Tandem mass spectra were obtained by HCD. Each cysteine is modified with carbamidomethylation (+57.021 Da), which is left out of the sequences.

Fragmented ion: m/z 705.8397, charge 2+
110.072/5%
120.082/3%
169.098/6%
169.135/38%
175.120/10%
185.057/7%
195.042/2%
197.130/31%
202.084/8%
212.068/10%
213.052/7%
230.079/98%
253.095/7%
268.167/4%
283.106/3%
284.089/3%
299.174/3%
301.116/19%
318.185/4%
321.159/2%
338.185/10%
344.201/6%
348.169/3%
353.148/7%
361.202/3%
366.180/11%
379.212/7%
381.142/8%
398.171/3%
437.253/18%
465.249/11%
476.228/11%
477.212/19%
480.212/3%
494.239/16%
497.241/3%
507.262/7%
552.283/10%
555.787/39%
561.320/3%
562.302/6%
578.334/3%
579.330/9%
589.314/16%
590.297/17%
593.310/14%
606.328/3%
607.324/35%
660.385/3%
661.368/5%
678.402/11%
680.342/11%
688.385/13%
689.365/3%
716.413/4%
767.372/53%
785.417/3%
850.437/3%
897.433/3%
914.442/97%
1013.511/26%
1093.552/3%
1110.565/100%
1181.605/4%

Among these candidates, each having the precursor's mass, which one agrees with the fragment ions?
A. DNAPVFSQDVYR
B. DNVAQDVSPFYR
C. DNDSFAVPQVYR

Option A: DNAPVFSQDVYR. In terms of matched b and y ions, the counts are 16 for A, 4 for B and 5 for C.

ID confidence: secure
Identified fragments: {"175.120": "y1+", "338.185": "y2+", "437.253": "y3+", "552.283": "y4+", "680.342": "y5+", "767.372": "y6+", "914.442": "y7+", "1013.511": "y8+", "507.262": "y8++", "1110.565": "y9+", "555.787": "y9++", "1181.605": "y10+", "230.079": "b2+", "301.116": "b3+", "398.171": "b4+", "497.241": "b5+", "321.159": "y2-NH3+", "212.068": "b2-H2O+", "213.052": "b2-NH3+", "283.106": "b3-H2O+", "284.089": "b3-NH3+", "381.142": "b4-NH3+", "480.212": "b5-NH3+", "202.084": "a2+", "169.098": "int(AP)", "169.135": "int(PV-CO)", "197.130": "int(PV)", "268.167": "int(APV)", "344.201": "int(PVF)", "120.082": "imm F"}